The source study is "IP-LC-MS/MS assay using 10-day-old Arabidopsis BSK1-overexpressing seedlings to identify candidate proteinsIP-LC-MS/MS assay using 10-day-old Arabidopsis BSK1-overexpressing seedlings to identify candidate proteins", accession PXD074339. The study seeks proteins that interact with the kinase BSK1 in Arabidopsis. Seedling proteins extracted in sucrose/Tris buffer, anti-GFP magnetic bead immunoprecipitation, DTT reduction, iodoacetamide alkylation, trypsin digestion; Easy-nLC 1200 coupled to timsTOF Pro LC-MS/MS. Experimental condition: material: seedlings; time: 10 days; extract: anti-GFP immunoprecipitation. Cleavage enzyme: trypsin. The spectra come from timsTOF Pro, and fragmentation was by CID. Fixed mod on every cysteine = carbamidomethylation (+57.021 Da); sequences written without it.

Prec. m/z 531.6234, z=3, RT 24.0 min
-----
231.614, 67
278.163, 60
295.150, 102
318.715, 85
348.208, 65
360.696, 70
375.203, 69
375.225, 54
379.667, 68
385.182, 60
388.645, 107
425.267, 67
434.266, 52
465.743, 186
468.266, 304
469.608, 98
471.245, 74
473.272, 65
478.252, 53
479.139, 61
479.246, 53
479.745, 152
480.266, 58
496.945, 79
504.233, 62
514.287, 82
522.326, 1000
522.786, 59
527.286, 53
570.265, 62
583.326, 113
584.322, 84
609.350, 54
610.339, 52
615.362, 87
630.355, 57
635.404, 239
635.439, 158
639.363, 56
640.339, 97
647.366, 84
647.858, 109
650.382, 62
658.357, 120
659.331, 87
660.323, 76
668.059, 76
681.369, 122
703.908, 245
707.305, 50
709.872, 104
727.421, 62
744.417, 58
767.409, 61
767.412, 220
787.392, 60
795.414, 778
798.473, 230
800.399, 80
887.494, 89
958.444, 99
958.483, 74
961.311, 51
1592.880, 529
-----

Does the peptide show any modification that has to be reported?
No modifications to list.

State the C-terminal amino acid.
Arginine [R].

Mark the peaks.
425.267: y3 +IHR | 522.326: y4 +P | 635.404: y5 +L | 798.473: y6 +Y | 468.266: y7^2 +H | 583.326: y9^2 +TE | 647.366: y10^2 +K | 703.908: y11^2 +I | 469.608: y11^3 | 658.357: b6 | 795.414: b7 +H | 958.483: b8 +Y | 479.745: b8^2 | 709.872: b12^2 | 295.150: y2-NH3 | 640.339: b6-H2O | 527.286: b9-H2O^2 | 630.355: a6 | 767.412: a7 | 1592.880: prec | 348.208: internal-PIH

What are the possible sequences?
{"GEIKTEHYLPIHR": "99%"}